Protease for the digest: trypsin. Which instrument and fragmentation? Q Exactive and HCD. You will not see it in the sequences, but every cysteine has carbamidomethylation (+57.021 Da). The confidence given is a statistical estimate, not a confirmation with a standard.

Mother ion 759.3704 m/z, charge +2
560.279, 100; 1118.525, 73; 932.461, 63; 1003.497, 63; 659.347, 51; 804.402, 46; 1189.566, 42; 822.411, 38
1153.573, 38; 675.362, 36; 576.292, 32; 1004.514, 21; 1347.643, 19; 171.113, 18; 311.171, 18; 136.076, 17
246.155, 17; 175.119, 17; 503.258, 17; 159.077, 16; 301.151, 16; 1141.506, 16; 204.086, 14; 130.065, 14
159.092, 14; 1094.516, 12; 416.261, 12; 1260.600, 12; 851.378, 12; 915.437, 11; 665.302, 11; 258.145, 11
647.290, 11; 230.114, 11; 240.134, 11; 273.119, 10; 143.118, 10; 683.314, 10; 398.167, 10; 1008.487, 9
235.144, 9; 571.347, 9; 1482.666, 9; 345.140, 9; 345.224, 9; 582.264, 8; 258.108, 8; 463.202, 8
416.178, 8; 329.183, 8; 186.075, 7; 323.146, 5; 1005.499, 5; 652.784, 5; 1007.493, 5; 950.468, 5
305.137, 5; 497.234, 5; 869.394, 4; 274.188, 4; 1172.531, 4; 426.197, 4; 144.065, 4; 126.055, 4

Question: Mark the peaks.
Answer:
  143.118 a2
  159.077 internal-AS
  171.113 b2
  175.119 y1
  230.114 internal-ASA
  240.134 b3-H2O
  258.108 internal-QE
  258.145 b3
  274.188 y2
  301.151 internal-ASAA
  311.171 b4-H2O
  329.183 b4
  345.140 internal-SAAD
  345.224 y3
  416.261 y4
  497.234 b6-H2O
  576.292 y5
  675.362 y6
  804.402 y7
  915.437 y8-NH3
  932.461 y8
  1003.497 y9
  1118.525 y10
  1172.531 y11-NH3
  1189.566 y11
  1260.600 y12
  1347.643 y13

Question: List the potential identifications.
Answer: VASAADAQEVCAAVR
ID confidence: 0.99

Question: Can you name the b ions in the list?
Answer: b2, b3 and b4.

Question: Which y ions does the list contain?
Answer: y1, y2, y3, y4, y5, y6, y7, y8, y9, y10, y11, y12 and y13.